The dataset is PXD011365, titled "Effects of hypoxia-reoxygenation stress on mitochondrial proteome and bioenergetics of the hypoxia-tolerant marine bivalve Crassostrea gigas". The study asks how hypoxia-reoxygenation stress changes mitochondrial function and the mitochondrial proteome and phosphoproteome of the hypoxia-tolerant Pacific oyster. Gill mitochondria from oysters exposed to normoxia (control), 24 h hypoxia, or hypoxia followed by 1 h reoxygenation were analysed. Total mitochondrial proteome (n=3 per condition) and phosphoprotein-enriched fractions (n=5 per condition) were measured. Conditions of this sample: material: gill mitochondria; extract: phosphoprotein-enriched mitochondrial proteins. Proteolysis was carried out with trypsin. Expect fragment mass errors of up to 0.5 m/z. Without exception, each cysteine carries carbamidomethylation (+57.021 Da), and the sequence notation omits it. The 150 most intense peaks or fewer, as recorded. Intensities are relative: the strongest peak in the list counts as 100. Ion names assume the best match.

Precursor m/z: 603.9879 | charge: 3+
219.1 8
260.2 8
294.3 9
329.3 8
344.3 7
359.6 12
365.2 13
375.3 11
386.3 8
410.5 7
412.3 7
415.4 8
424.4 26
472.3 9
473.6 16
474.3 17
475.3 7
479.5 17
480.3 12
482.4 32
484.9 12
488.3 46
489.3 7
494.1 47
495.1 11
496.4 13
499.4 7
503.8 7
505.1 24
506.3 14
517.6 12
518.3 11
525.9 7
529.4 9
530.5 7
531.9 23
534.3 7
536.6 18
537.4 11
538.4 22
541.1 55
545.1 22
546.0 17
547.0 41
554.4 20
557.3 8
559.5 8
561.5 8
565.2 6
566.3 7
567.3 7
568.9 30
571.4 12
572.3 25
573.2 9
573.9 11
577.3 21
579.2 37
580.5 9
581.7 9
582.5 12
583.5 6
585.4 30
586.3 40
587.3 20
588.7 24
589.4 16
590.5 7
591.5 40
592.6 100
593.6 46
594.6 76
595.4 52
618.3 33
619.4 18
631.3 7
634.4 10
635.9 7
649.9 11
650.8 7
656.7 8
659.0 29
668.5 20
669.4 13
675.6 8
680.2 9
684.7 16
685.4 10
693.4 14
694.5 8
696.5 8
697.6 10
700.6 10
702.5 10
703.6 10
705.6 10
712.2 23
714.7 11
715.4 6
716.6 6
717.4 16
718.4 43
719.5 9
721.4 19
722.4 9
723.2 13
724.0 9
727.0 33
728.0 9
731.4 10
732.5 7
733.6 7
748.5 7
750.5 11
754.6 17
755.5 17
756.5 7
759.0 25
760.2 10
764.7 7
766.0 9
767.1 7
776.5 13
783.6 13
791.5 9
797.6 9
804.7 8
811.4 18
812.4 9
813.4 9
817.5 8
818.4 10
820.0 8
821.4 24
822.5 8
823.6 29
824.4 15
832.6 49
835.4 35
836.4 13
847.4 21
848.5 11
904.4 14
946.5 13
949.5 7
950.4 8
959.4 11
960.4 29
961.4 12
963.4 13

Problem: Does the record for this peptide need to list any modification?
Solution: No, nothing to report.

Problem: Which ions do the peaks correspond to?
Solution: 365.2 = y_3, 494.1 = y_4, 721.4 = y_6, 835.4 = y_7, 963.4 = y_8, 482.4 = y_8++, 547.0 = y_9++, 534.3 = b_5, 718.4 = b_7, 847.4 = b_8, 424.4 = b_8++, 488.3 = b_9++, 659.0 = b_12++, 759.0 = b_14++, 832.6 = b_15++, 495.1 = y_4 M+1, 719.5 = b_7 M+1, 722.4 = y_6 M+1, 836.4 = y_7 M+1, 848.5 = b_8 M+1

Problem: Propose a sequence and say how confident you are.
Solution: {"SPLHVALEQNNIEAFK": "99%"}